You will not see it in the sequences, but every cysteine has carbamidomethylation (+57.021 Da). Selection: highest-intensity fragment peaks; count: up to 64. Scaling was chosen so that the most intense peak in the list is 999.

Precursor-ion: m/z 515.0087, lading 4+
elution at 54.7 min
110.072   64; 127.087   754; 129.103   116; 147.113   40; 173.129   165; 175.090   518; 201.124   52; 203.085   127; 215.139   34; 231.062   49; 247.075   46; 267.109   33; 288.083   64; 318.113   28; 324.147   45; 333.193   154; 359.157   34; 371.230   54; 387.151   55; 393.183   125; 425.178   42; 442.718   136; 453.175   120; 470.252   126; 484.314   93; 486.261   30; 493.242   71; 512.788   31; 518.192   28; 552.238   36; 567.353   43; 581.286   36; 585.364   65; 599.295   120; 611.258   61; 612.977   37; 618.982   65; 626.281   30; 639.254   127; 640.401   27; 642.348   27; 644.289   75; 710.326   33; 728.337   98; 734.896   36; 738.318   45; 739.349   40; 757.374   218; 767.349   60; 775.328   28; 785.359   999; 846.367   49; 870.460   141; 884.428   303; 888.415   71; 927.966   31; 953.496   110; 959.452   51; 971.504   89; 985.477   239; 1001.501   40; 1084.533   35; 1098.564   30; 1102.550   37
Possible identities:
1) AMDDGVKELLTVGQ[+0.9840]EHWK - 0.99
Modifications: deamidation on Q14
Error: +5.9 ppm
Share of listed intensity explained: 68%
Species: Homo sapiens
Measured neutral mass: 2056.006 Da
Order taken from the database: A1-M2, D4-V6, K7-E8
Annotation: y_1 = 147.113; y_2 = 333.193; y_3 = 470.252; y_4 = 599.295; y_5 = 728.337; y_6 = 785.359; y_6++ = 393.183; y_7 = 884.428; y_7++ = 442.718; y_8 = 985.477; y_8++ = 493.242; y_9 = 1098.564; y_12++ = 734.896; y_15++ = 870.460; y_16++ = 927.966; y_16+++ = 618.982; b_2 = 203.085; b_3 = 318.113; b_8 = 846.367; b_9 = 959.452; y_1-H2O = 129.103; y_4-H2O = 581.286; y_5-H2O = 710.326; y_6-H2O = 767.349; a_2 = 175.090; int(TV-CO) = 173.129; int(TV) = 201.124; int(LT) = 215.139; int(DD) = 231.062; int(MD) = 247.075; int(EH) = 267.109; int(DDG) = 288.083; int(HW) = 324.147; int(KEL) = 371.230; int(DDGV) = 387.151; int(GQ[+0.9840]EH) = 453.175; int(KELL) = 484.314; Imm-H = 110.072

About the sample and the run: The analysed material came from Homo sapiens. The digestion used trypsin. Ion dissociation was performed by HCD.